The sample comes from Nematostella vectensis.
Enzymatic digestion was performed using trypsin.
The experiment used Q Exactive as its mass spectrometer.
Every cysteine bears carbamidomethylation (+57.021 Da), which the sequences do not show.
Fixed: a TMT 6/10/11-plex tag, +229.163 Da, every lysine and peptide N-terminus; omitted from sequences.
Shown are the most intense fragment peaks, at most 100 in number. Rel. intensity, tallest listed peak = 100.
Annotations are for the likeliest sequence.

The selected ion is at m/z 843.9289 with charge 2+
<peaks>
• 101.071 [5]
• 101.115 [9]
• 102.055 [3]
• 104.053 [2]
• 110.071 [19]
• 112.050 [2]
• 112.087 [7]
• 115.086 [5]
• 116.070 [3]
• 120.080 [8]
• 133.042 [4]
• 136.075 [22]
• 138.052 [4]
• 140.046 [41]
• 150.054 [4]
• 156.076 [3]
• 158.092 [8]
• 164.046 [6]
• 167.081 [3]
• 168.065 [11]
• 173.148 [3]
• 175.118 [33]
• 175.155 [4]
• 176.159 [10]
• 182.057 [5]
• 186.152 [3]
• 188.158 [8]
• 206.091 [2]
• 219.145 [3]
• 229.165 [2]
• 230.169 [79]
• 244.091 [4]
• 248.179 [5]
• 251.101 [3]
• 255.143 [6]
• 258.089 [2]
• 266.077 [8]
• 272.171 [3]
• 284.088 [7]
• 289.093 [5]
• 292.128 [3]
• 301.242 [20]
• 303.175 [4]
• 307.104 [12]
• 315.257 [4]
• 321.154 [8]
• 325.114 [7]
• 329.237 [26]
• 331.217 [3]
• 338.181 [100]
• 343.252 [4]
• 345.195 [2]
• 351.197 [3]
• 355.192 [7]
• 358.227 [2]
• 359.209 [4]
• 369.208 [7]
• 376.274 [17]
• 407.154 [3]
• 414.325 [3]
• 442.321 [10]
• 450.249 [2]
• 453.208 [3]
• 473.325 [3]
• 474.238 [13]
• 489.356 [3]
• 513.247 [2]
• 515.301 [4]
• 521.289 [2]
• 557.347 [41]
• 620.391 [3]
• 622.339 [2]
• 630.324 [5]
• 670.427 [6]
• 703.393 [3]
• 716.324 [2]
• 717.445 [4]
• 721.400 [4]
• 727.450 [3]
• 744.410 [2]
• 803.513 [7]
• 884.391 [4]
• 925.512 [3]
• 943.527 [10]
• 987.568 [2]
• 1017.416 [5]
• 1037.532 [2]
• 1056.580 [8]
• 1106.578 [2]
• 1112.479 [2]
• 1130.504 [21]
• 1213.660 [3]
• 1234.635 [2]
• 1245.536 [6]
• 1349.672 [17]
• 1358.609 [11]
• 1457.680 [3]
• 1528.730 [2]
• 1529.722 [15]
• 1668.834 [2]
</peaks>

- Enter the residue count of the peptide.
  Residues: 12.

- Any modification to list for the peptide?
  The answer is no.

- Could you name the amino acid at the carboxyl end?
  It is arginine (R).

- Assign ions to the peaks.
  175.12 = y1, 338.18 = y2, 453.21 = y3, 1017.42 = y8, 1130.50 = y9, 1245.54 = y10, 1358.61 = y11, 329.24 = b1, 442.32 = b2, 557.35 = b3, 670.43 = b4, 727.45 = b5, 943.53 = b7, 1106.58 = b8, 1234.64 = b9, 1349.67 = b10, 158.09 = y1-NH3, 321.15 = y2-NH3, 1112.48 = y9-H2O, 925.51 = b7-H2O, 301.24 = a1, 414.33 = a2, 244.09 = int. QD, 292.13 = int. YQ, 407.15 = int. YQD, 101.07 = Q immonium, 112.09 = R-NH3 immonium, 136.08 = Y immonium, 230.17 = intact tag

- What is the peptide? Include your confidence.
  VLDLGDTYQDYR 0.99

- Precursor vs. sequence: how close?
  Theoretical m/z = 843.9305, thus error = -1.8 ppm.

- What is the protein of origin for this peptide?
  Cation-transporting P-type ATPase N-terminal domain-containing protein (NEMVEDRAFT_v1g166011, A7S3I0), residues 522 to 533.

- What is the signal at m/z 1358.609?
  At m/z 1358.609 the ion is y11, which denotes the last 11 residues (LDLGDTYQDYR), charge 1+.